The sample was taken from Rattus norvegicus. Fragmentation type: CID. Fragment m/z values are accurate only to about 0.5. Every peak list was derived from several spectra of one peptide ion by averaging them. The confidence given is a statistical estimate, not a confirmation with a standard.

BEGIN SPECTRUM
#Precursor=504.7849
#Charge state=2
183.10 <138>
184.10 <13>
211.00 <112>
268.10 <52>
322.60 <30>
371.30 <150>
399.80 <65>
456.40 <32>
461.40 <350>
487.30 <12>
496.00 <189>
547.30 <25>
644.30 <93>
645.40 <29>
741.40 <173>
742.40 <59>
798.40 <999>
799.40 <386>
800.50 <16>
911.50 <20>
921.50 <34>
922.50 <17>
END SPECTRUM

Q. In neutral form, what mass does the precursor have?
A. Result 1007.555 Da; calc: (m/z − 1.00728) × 2.

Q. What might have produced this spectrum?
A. PIGPPPAGFR
Chance of being right: 99%

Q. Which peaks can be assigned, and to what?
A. 798.40: y8; 799.40: y8 isotope; 496.00: precursor-H2O++; 741.40: y7; 371.30: y7++; 183.10: a2; 211.00: b2; 644.30: y6; 399.80: y8++; 742.40: y7 isotope; 268.10: b3; 456.40: y9++; 322.60: y6++; 645.40: y6 isotope; 547.30: y5; 911.50: y9

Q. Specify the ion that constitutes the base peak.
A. m/z 798.40 is identified as y8, representing the last 8 residues (GPPPAGFR), charge 1+.

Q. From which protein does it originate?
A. Pyruvate carboxylase, mitochondrial (Pc, P52873), residues 533 to 542.

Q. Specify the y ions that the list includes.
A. y5, y6, y7, y8 and y9.